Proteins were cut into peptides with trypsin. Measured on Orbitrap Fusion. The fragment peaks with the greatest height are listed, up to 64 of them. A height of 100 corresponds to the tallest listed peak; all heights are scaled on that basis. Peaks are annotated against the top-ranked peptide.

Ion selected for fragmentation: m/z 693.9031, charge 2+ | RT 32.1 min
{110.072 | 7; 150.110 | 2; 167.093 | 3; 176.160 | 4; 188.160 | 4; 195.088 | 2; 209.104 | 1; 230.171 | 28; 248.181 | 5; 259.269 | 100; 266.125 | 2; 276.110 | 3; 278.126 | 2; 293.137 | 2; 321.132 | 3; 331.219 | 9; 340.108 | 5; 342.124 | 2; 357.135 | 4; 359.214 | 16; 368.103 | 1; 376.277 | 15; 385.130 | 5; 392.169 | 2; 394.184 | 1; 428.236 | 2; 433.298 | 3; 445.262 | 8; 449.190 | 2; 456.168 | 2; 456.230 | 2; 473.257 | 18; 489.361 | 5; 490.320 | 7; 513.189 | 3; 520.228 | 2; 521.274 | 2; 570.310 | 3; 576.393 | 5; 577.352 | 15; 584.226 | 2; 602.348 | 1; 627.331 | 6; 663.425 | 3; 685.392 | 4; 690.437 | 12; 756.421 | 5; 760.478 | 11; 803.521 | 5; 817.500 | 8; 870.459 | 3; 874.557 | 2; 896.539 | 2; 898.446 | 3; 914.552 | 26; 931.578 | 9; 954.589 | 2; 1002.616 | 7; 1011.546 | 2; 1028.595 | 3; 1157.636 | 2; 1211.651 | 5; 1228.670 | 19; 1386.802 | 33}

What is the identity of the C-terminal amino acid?
Lysine (K).

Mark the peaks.
376.277: y1; 489.361: y2; 576.393: y3; 663.425: y4; 760.478: y5; 817.500: y6; 914.552: y7; 1028.595: y8; 359.214: b1; 473.257: b2; 570.310: b3; 627.331: b4; 898.446: b7; 896.539: y7-H2O; 456.230: b2-NH3; 331.219: a1; 445.262: a2; 870.459: a7; 685.392: p-NH3^2; 1386.802: p; 230.171: tag ion

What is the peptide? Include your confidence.
[+229.1629]-ENPGPSSIK[+229.1629] (confidence 99%)

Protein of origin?
1-acyl-sn-glycerol-3-phosphate acyltransferase (plsC, O07584), residues 86 to 94.